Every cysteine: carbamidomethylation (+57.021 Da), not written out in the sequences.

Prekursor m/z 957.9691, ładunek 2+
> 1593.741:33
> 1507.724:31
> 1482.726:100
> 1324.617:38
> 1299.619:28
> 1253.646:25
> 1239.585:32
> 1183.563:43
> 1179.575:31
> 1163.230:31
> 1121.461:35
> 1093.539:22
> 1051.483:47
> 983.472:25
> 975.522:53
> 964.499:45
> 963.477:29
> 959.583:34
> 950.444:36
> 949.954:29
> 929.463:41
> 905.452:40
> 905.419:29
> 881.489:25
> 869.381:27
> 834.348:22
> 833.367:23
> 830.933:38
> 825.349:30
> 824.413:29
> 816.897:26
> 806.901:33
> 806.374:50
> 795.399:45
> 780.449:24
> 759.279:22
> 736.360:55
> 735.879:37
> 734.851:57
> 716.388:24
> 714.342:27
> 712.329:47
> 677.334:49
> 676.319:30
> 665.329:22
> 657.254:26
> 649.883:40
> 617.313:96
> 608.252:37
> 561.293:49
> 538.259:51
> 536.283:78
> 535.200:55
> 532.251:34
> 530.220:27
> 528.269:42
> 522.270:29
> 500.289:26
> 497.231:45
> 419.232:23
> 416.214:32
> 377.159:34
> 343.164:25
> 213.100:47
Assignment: GFVEKDFEQVAEFVDR
Est. probability: 99%
PTMs: none | Calculated mass: 1913.9159 Da | Error: +4.0 ppm | Species: Chlamydomonas reinhardtii | Precursor neutral mass: 1913.924 Da
Peaks accounted for:
> 1593.741:33 (y13-H2O)
> 1507.724:31 (unknown)
> 1482.726:100 (y12)
> 1324.617:38 (unknown)
> 1299.619:28 (unknown)
> 1253.646:25 (unknown)
> 1239.585:32 (y10)
> 1183.563:43 (unknown)
> 1179.575:31 (b10)
> 1163.230:31 (unknown)
> 1121.461:35 (unknown)
> 1093.539:22 (unknown)
> 1051.483:47 (unknown)
> 983.472:25 (unknown)
> 975.522:53 (unknown)
> 964.499:45 (unknown)
> 963.477:29 (y8)
> 959.583:34 (unknown)
> 950.444:36 (unknown)
> 949.954:29 (unknown)
> 929.463:41 (y15^2)
> 905.452:40 (unknown)
> 905.419:29 (unknown)
> 881.489:25 (unknown)
> 869.381:27 (unknown)
> 834.348:22 (unknown)
> 833.367:23 (unknown)
> 830.933:38 (unknown)
> 825.349:30 (unknown)
> 824.413:29 (unknown)
> 816.897:26 (unknown)
> 806.901:33 (unknown)
> 806.374:50 (y13^2)
> 795.399:45 (unknown)
> 780.449:24 (unknown)
> 759.279:22 (unknown)
> 736.360:55 (y6)
> 735.879:37 (unknown)
> 734.851:57 (unknown)
> 716.388:24 (unknown)
> 714.342:27 (unknown)
> 712.329:47 (unknown)
> 677.334:49 (unknown)
> 676.319:30 (b6)
> 665.329:22 (y5)
> 657.254:26 (unknown)
> 649.883:40 (unknown)
> 617.313:96 (unknown)
> 608.252:37 (unknown)
> 561.293:49 (b5)
> 538.259:51 (y9-NH3^2)
> 536.283:78 (y4)
> 535.200:55 (unknown)
> 532.251:34 (unknown)
> 530.220:27 (unknown)
> 528.269:42 (unknown)
> 522.270:29 (unknown)
> 500.289:26 (unknown)
> 497.231:45 (unknown)
> 419.232:23 (unknown)
> 416.214:32 (unknown)
> 377.159:34 (unknown)
> 343.164:25 (unknown)
> 213.100:47 (unknown)

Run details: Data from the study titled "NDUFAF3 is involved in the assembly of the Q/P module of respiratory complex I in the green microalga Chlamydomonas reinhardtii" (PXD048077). The biological source of the sample is Chlamydomonas reinhardtii. Protein cleavage by trypsin. Mass spectrometer used: Q Exactive.